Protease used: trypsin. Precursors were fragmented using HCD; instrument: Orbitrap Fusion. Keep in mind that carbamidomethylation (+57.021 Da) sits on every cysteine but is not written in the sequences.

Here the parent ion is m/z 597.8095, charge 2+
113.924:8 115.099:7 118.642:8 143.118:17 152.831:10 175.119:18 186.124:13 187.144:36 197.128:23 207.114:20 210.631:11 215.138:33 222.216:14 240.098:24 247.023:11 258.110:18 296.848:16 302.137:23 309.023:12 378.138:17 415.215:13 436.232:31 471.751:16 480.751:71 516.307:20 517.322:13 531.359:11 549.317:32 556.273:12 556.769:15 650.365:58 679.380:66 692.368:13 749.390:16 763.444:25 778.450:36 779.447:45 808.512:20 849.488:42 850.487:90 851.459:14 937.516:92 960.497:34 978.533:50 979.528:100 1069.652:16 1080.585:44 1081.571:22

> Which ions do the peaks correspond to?
y1: 175.12
b2-H2O: 240.10
b2: 258.11
y3: 436.23
y4: 549.32
y5: 650.37
y6: 763.44
y7: 850.49
y8: 937.52

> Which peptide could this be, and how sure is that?
EQSSLTIFNR
Reliability: firm
Probably co-isolated: ITEAVYLVER, 2+, precursor 596.83. Ions: b2 215.14, y5 679.38, y6 778.45, y7 849.49, y8 978.53